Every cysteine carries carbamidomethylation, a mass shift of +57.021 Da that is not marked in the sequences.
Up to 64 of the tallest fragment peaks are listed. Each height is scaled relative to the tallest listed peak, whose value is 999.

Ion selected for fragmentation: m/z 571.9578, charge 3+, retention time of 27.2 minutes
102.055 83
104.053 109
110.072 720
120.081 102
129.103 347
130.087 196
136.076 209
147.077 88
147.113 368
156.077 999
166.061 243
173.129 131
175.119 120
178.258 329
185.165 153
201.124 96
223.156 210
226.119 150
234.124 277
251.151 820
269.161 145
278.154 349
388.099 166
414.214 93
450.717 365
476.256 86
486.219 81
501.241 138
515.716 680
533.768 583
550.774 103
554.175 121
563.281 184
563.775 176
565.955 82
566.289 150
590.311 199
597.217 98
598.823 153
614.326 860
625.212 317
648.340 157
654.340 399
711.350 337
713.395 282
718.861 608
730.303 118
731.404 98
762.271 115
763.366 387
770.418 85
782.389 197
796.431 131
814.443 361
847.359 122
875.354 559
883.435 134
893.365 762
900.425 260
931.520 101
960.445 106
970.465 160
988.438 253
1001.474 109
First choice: LRGTADVTHDLQEMK
Match probability: 99%
Modifications: none | Formula: C71H120N22O25S | Error: +0.0 ppm | Intensity explained: 46% | Cleavages seen: 9 of 14 | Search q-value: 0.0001 | Organism: Homo sapiens | Order taken from the database: L1-D6
What each peak is:
147.113  y1
278.154  y2
648.340  y5
763.366  y6
900.425  y7
450.717  y7^2
1001.474  y8
501.241  y8^2
550.774  y9^2
614.326  b6
713.395  b7
814.443  b8
476.256  b9^2
533.768  b10^2
590.311  b11^2
654.340  b12^2
718.861  b13^2
129.103  y1-H2O
130.087  y1-NH3
796.431  b8-H2O
565.955  precursor-H2O^3
566.289  precursor-NH3^3
173.129  int VT-CO
201.124  int VT
486.219  int DLQE
102.055  imm. E
104.053  imm. M
110.072  imm. H

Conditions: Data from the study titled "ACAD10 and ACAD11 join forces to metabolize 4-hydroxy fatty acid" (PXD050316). The sample originates from Homo sapiens. The study examines how ACAD10 and ACAD11 metabolize 4-hydroxy fatty acids and how ACAD10 is internally cleaved during maturation. This dataset contains proteomic analysis of HA-tagged ACAD10 pulled down from HepG2 cells, used to map the internal cleavage site of ACAD10 by searching with trypsin or GluC (semi-specific) digestion settings. The sample: material: cell lysate affinity pull-down; extract: anti-HA pull-down. Digested with trypsin. Fragment spectra were generated by HCD and measured on Orbitrap Fusion Lumos.